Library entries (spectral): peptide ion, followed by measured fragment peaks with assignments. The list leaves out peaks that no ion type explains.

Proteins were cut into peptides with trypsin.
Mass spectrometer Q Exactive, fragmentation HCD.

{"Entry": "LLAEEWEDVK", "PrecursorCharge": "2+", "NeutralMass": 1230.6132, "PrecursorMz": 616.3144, "mz": [86.0968, 199.1802, 1005.4502, 227.1749, 246.1807, 201.0866, 147.1125, 129.1021, 676.3284, 934.4132, 361.2072, 805.3702, 159.0913, 330.1287, 490.2500, 173.0918, 431.1552, 130.0861, 157.1333, 185.1282, 298.2120, 1118.5333, 102.0551, 316.1288, 298.1178, 259.0919, 560.1976, 516.2078, 472.2403, 916.4014], "rel_int": [100, 67, 28, 27, 13, 10, 9, 8, 8, 8, 8, 7, 6, 6, 6, 6, 5, 5, 5, 4, 4, 4, 4, 3, 3, 3, 2, 2, 2, 2], "ion": ["Imm-L/I", "a2", "y8", "b2", "y2", "internal AE", "y1", "y1-H2O", "y5", "y7", "y3", "y6", "Imm-W", "internal AEE", "y4", "internal AE-CO", "internal WED", "y1-NH3", "internal LA-CO", "internal LA", "b3", "y9", "Imm-E", "internal EW", "internal EW-H2O", "internal EE", "internal EWED", "internal AEEW", "y4-H2O", "y7-H2O"]}
Reliability: 99%

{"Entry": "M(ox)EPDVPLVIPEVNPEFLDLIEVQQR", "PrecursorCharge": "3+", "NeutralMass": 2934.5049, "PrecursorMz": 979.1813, "mz": [227.1022, 1486.7939, 659.3459, 1000.5413, 772.4302, 440.2133, 1010.5218, 588.2326, 530.3042, 885.5140, 897.4370, 1113.6254, 310.2118, 1260.6935, 326.1703, 431.2350, 277.0847, 312.1549, 1600.8318, 211.1436, 213.0865, 798.3702, 374.1709, 1925.9994, 423.2958, 602.2819, 560.2375, 489.1643, 303.1773, 249.0898], "rel_int": [100, 85, 82, 64, 64, 61, 59, 53, 47, 46, 44, 43, 42, 42, 40, 38, 30, 29, 29, 28, 27, 23, 21, 21, 21, 20, 20, 16, 14, 13], "ion": ["internal EP", "y12", "y5", "y8", "y6", "internal PEVN", "b9", "b5", "y4", "y7", "b8", "y9", "internal VPL", "y10", "internal PEV", "y3", "b2", "internal PDV", "y13", "internal PL", "b2-CH4SO", "b7", "internal PEF", "y16", "internal PLVI", "internal PEFLD", "a5", "b4", "y2", "a2"]}
Reliability: 90%

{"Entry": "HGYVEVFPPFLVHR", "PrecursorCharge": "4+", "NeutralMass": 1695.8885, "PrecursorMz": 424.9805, "mz": [120.0809, 433.2557, 768.4507, 586.2620, 384.7292, 217.1334, 358.1502, 457.2191, 671.3984, 685.3299, 524.3302, 195.0876, 175.1189, 340.1400, 245.1282, 411.2461, 312.1774, 429.2241, 289.1727, 657.3346, 865.5026, 358.2118, 558.2679, 295.1512, 201.1232, 229.1186, 667.3199], "rel_int": [100, 67, 58, 41, 37, 30, 28, 26, 25, 25, 24, 23, 20, 17, 16, 12, 9, 7, 7, 7, 7, 6, 5, 4, 4, 4, 4], "ion": ["Imm-F", "y7++", "y6", "b5", "y6++", "internal FP-CO", "b3", "b4", "y5", "b6", "y4", "b2", "y1", "b3-H2O", "internal FP", "y3", "y2", "a4", "y7+++", "a6", "y7", "internal PFL", "a5", "y2-NH3", "internal VE-CO", "internal VE", "b6-H2O"]}
Reliability: 99%

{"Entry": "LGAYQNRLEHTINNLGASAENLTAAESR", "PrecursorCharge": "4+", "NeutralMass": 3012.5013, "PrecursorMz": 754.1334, "mz": [634.3154, 533.2680, 812.9127, 462.2307, 861.4425, 898.4669, 262.1508, 897.9653, 1134.5627, 968.4955, 933.4839, 869.4554, 747.3994, 1077.5414, 967.9953, 990.4845, 1134.0621, 756.3924, 1004.0146, 1045.5438, 642.3278, 755.8917, 391.1933, 1077.0403, 977.0007, 1182.6000, 804.4064, 973.4612, 1061.5226, 542.2787, 844.4171, 889.4545, 1003.5151], "rel_int": [100, 57, 42, 32, 29, 29, 28, 23, 23, 22, 19, 19, 19, 16, 15, 14, 14, 12, 11, 10, 10, 10, 10, 10, 10, 8, 7, 7, 6, 6, 6, 6, 6], "ion": ["y6", "b5", "b14++", "y4", "y8", "b16++ isotope", "y2", "b16++", "b21++ isotope", "b18-NH3++", "b17++", "b15++", "y7", "b20++ isotope", "b18-H2O++", "y9", "b21++", "b13++ isotope", "b19-NH3++", "b9", "b11++", "b13++", "y3", "b20++", "b18++", "b10", "b14-NH3++", "y9-NH3", "y10", "b14+++", "y8-NH3", "b16-NH3++", "b19-H2O++"]}
Reliability: 99%

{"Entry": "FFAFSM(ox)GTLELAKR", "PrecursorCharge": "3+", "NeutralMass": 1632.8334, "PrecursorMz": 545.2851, "mz": [120.0810, 267.1490, 887.5305, 295.1439, 191.1178, 175.1189, 561.3035, 616.3777, 670.3535, 219.1127, 729.4608, 529.3036, 487.3352, 1057.6002, 374.2515, 638.3560, 634.8365, 1121.6010, 830.5095, 602.8375, 366.1808, 517.7874, 243.1339, 215.1389, 306.1443, 185.1284, 485.7876, 552.2989, 235.0744, 303.2143], "rel_int": [100, 43, 18, 15, 14, 11, 11, 10, 9, 9, 8, 7, 6, 6, 5, 5, 5, 4, 4, 4, 4, 4, 4, 3, 3, 3, 3, 3, 3, 3], "ion": ["Imm-F", "a2", "y8", "b2", "internal FA-CO", "y1", "y10++", "y5", "y12++", "internal FA", "y6", "y10-CH4SO++", "y4", "y10-CH4SO", "y3", "y12-CH4SO++", "y11++", "y10", "y7", "y11-CH4SO++", "b3", "y9++", "internal LE", "internal TL", "internal AFS", "internal LA", "y9-CH4SO++", "y10-H2O++", "internal SM(ox)", "y2"]}
Reliability: 99%